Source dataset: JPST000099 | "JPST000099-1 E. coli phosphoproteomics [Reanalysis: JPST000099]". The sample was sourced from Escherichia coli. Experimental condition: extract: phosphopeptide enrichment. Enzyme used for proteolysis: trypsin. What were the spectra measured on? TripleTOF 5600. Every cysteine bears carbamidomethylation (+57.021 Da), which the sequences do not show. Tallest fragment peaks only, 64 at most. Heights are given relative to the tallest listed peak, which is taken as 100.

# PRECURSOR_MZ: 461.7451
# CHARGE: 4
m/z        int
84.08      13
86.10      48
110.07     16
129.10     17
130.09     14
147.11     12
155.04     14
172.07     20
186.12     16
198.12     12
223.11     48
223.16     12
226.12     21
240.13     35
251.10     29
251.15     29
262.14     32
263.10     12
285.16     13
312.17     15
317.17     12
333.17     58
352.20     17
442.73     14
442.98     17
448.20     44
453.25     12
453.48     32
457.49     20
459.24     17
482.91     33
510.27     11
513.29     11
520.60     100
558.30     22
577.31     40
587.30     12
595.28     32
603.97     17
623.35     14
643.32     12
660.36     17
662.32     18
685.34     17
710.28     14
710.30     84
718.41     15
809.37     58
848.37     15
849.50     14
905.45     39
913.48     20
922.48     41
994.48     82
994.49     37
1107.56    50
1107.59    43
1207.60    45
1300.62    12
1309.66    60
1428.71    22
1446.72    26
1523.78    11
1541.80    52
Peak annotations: [(147.11, "y1 +K"), (262.14, "y2 +D"), (333.17, "y3 +A"), (448.20, "y4 +D"), (595.28, "y5 +F"), (710.30, "y6 +D"), (809.37, "y7 +V"), (994.48, "y9 +GK"), (1107.56, "y10 +I"), (1309.66, "y12 +TT"), (1446.72, "y13 +H"), (482.91, "y13^3"), (520.60, "y14^3 +I"), (558.30, "y15^3 +I"), (577.31, "y16^3 +G"), (172.07, "b2 +NG"), (285.16, "b3 +I"), (129.10, "y1-H2O"), (130.09, "y1-NH3"), (1428.71, "y13-H2O"), (1541.80, "y14-H2O"), (155.04, "b2-NH3"), (457.49, "parent-NH3^4"), (922.48, "parent^2"), (352.20, "IHT internal"), (453.25, "IHTT internal"), (84.08, "immonium K-NH3"), (86.10, "immonium L/I"), (110.07, "immonium H")]
Suggested sequence: NGIIHTTIGKVDFDADK 99%
Chemical formula: C81H130N22O27
Error: +2.0 ppm
Share of listed intensity explained: 60%
Bond coverage: 14 of 16
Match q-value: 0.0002
Protein: Large ribosomal subunit protein uL1 (rplA, P0A7L2)
Protein positions: 168-184
Residues the ladder does not order: G9-K10